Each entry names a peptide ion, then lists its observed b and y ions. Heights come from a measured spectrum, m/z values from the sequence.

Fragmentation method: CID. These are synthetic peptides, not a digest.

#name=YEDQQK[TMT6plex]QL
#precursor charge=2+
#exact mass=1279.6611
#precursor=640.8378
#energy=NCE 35
Product m/z | rel_int | assignment
--- | --- | ---
260.160 | 9 | y(2)+
293.113 | 11 | b(2)+
373.242 | 3 | y(4)++
408.140 | 10 | b(3)+
437.271 | 3 | y(5)++
494.785 | 22 | y(6)++
511.261 | 20 | b(6)++
536.199 | 13 | b(4)+
559.306 | 6 | y(7)++
575.291 | 100 | b(7)++
617.418 | 55 | y(3)+
664.257 | 16 | b(5)+
745.477 | 24 | y(4)+
873.536 | 6 | y(5)+
988.562 | 21 | y(6)+
1021.515 | 46 | b(6)+

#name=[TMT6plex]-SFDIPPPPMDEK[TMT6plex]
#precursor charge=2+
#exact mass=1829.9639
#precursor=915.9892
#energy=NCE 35
Product m/z | rel_int | assignment
--- | --- | ---
317.202 | 1 | b(1)+
376.276 | 3 | y(1)+
464.271 | 3 | b(2)+
473.249 | 4 | y(6)++
505.318 | 11 | y(2)+
521.776 | 2 | y(7)++
570.302 | 6 | y(8)++
579.298 | 94 | b(3)+
620.345 | 3 | y(3)+
692.382 | 69 | b(4)+
789.434 | 9 | b(5)+
848.439 | 3 | y(5)+
886.487 | 1 | b(6)+
945.491 | 11 | y(6)+
1042.544 | 18 | y(7)+
1139.597 | 100 | y(8)+
1252.681 | 27 | y(9)+
1326.660 | 5 | b(10)+
1367.708 | 2 | y(10)+
1455.703 | 1 | b(11)+
1514.776 | 2 | y(11)+

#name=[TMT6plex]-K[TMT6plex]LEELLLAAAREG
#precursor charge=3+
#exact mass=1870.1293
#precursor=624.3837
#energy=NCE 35
Product m/z | rel_int | assignment
--- | --- | ---
294.218 | 6 | b(1)++
344.193 | 3 | y(7)++
350.760 | 4 | b(2)++
361.183 | 1 | y(3)+
415.281 | 29 | b(3)++
432.220 | 7 | y(4)+
479.802 | 43 | b(4)++
503.257 | 16 | y(5)+
521.798 | 10 | y(10)++
536.344 | 80 | b(5)++
574.294 | 72 | y(6)+
586.320 | 3 | y(11)++
587.428 | 3 | b(1)+
592.886 | 100 | b(6)++
649.428 | 57 | b(7)++
684.947 | 47 | b(8)++
687.378 | 39 | y(7)+
720.466 | 23 | b(9)++
755.984 | 4 | b(10)++
800.462 | 21 | y(8)+
829.555 | 2 | b(3)+
913.547 | 12 | y(9)+
958.597 | 2 | b(4)+
1042.589 | 9 | y(10)+
1071.681 | 3 | b(5)+
1171.632 | 3 | y(11)+
1184.766 | 2 | b(6)+
1284.716 | 3 | y(12)+

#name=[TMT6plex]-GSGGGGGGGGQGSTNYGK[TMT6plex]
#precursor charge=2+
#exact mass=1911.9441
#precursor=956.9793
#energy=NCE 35
Product m/z | rel_int | assignment
--- | --- | ---
287.192 | 7 | b(1)+
431.245 | 22 | b(3)+
433.297 | 100 | y(2)+
488.267 | 10 | b(4)+
545.288 | 6 | b(5)+
596.361 | 37 | y(3)+
602.310 | 24 | b(6)+
659.331 | 23 | b(7)+
684.839 | 6 | y(13)++
710.403 | 51 | y(4)+
716.352 | 12 | b(8)+
770.371 | 12 | y(16)++
773.374 | 40 | b(9)+
811.451 | 27 | y(5)+
813.887 | 25 | y(17)++
830.395 | 40 | b(10)+
898.483 | 24 | y(6)+
1015.475 | 16 | b(12)+
1083.563 | 14 | y(8)+
1102.507 | 37 | b(13)+
1140.585 | 24 | y(9)+
1197.606 | 11 | y(10)+
1203.555 | 18 | b(14)+
1254.628 | 16 | y(11)+
1311.649 | 34 | y(12)+
1317.598 | 41 | b(15)+
1368.671 | 34 | y(13)+
1425.692 | 16 | y(14)+
1480.661 | 34 | b(16)+
1482.714 | 10 | y(15)+
1537.683 | 37 | b(17)+
1626.767 | 13 | y(17)+

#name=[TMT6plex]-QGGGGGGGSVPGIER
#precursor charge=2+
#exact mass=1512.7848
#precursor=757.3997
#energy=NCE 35
Product m/z | rel_int | assignment
--- | --- | ---
304.162 | 2 | y(2)+
358.229 | 27 | b(1)+
415.250 | 9 | b(2)+
417.246 | 1 | y(3)+
472.272 | 9 | b(3)+
474.267 | 3 | y(4)+
521.767 | 2 | y(12)++
529.293 | 7 | b(4)+
571.320 | 68 | y(5)+
586.315 | 8 | b(5)+
643.336 | 8 | b(6)+
670.388 | 8 | y(6)+
700.358 | 9 | b(7)+
814.442 | 6 | y(8)+
844.411 | 43 | b(9)+
871.463 | 5 | y(9)+
928.485 | 7 | y(10)+
943.479 | 100 | b(10)+
985.506 | 9 | y(11)+
1042.528 | 15 | y(12)+
1097.554 | 8 | b(12)+
1099.549 | 17 | y(13)+
1156.571 | 68 | y(14)+
1210.638 | 9 | b(13)+
1339.680 | 32 | b(14)+

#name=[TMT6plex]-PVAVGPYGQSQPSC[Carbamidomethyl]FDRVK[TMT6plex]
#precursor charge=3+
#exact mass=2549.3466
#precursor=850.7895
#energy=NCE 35
Product m/z | rel_int | assignment
--- | --- | ---
316.226 | 30 | y(3)++
327.223 | 2 | b(1)+
376.276 | 17 | y(1)+
426.291 | 31 | b(2)+
447.274 | 3 | y(5)++
475.344 | 8 | y(2)+
497.328 | 53 | b(3)+
527.289 | 3 | y(6)++
570.805 | 2 | y(7)++
596.397 | 49 | b(4)+
619.332 | 27 | y(8)++
631.445 | 15 | y(3)+
653.418 | 34 | b(5)+
683.361 | 6 | y(9)++
726.877 | 18 | y(10)++
746.472 | 3 | y(4)+
750.471 | 1 | b(6)+
790.906 | 5 | y(11)++
819.417 | 27 | y(12)++
893.541 | 2 | y(5)+
913.534 | 12 | b(7)+
949.475 | 37 | y(14)++
970.556 | 13 | b(8)+
977.986 | 100 | y(15)++
1027.520 | 45 | y(16)++
1038.512 | 10 | b(17)++
1053.571 | 4 | y(6)+
1063.039 | 41 | y(17)++
1088.046 | 3 | b(18)++
1098.615 | 8 | b(9)+
1112.573 | 11 | y(18)++
1140.603 | 4 | y(7)+
1185.646 | 5 | b(10)+
1237.656 | 32 | y(8)+
1313.705 | 11 | b(11)+
1365.715 | 2 | y(9)+
1452.747 | 6 | y(10)+
1580.805 | 1 | y(11)+
1637.827 | 2 | y(12)+
1800.890 | 1 | y(13)+
1897.943 | 3 | y(14)+
1919.916 | 7 | b(16)+
1954.964 | 2 | y(15)+

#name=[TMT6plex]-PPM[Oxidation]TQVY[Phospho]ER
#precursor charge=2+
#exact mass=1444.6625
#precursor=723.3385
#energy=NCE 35
Product m/z | rel_int | assignment
--- | --- | ---
304.162 | 13 | y(2)+
323.633 | 1 | y(4)++
327.223 | 8 | b(1)+
387.663 | 2 | y(5)++
424.276 | 4 | b(2)+
438.187 | 1 | y(6)++
511.704 | 9 | y(7)++
547.191 | 52 | y(3)+
560.231 | 15 | y(8)++
571.311 | 43 | b(3)+
646.260 | 70 | y(4)+
672.359 | 41 | b(4)+
774.318 | 4 | y(5)+
800.417 | 61 | b(5)+
875.366 | 78 | y(6)+
899.486 | 92 | b(6)+
1022.401 | 10 | y(7)+
1119.454 | 54 | y(8)+
1142.516 | 24 | b(7)+
1271.558 | 100 | b(8)+